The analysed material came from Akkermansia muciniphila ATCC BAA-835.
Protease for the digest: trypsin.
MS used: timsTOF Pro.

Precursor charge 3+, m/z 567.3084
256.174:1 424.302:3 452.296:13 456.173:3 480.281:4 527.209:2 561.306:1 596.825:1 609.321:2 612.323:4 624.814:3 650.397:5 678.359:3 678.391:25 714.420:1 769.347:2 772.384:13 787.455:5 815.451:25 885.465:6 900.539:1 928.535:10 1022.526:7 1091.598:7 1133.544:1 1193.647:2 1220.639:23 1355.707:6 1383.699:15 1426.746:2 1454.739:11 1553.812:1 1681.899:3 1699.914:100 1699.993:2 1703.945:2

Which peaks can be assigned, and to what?
480.281: y_4, 609.321: y_5 +E, 772.384: y_6 +Y, 885.465: y_7 +I, 1022.526: y_8 +H, 624.814: y_10^2 +PE, 256.174: b_2 +RV, 452.296: b_4 +PV, 678.391: b_6 +PE, 815.451: b_7 +H, 928.535: b_8 +I, 1091.598: b_9 +Y, 1220.639: b_10 +E, 1383.699: b_11 +Y, 1454.739: b_12 +A, 1553.812: b_13 +V, 1426.746: y_12-H2O, 424.302: a_4, 650.397: a_6, 787.455: a_7, 900.539: a_8, 1355.707: a_11, 561.306: parent-H2O^3, 1699.914: parent, 456.173: internal-YEY, 527.209: internal-YEYA, 769.347: internal-PEHIYE

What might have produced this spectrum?
* RVPVPEHIYEYAVK	confident, 99%

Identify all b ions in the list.
b2, b4, b6, b7, b8, b9, b10, b11, b12 and b13.